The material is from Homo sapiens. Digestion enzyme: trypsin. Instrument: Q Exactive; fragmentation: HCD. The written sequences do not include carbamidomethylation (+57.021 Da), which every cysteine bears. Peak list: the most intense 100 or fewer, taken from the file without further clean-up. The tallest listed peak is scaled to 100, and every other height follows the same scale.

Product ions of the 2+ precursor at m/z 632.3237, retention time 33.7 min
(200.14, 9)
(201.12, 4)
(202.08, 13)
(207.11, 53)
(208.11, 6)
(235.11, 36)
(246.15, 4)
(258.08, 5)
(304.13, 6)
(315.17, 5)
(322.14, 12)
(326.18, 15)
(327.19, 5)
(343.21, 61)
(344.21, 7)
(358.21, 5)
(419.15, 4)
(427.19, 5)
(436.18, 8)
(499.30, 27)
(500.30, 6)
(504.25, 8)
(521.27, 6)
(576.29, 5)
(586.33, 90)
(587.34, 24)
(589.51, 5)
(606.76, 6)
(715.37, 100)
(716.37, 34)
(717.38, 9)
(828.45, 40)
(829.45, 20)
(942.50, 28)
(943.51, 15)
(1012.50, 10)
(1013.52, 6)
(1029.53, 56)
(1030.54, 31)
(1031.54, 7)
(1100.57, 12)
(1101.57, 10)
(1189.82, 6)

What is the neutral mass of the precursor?
A neutral mass of 1262.633 Da follows from (m/z − 1.00728) × 2.

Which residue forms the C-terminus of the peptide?
It is arginine (R).

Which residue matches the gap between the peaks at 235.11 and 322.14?
The interval measures 87.03 and matches serine (S), residue mass 87.03.

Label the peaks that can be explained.
246.15 [y2 +AR], 343.21 [y3 +P], 499.30 [y5 +GV], 586.33 [y6 +S], 715.37 [y7 +E], 828.45 [y8 +L], 942.50 [y9 +N], 1029.53 [y10 +S], 1100.57 [y11 +A], 235.11 [b2 +YA], 322.14 [b3 +S], 436.18 [b4 +N], 326.18 [y3-NH3], 1012.50 [y10-NH3], 304.13 [b3-H2O], 419.15 [b4-NH3], 207.11 [a2], 202.08 [internal-SN], 315.17 [internal-SNL], 208.11 [a2 isotope], 327.19 [y3-NH3 isotope], 344.21 [y3 isotope], 500.30 [y5 isotope], 587.34 [y6 isotope], 716.37 [y7 isotope], 717.38 [y7 2nd isotope], 829.45 [y8 isotope], 1030.54 [y10 isotope], 1031.54 [y10 2nd isotope], 1101.57 [y11 isotope]

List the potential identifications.
1) YASNLESGVPAR (prob. 0.99)

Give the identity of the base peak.
At m/z 715.37 the ion is y7, which denotes the last 7 residues (ESGVPAR), charge 1+.

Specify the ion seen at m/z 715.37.
It is y7 at m/z 715.37: the last 7 residues (ESGVPAR), charge 1+.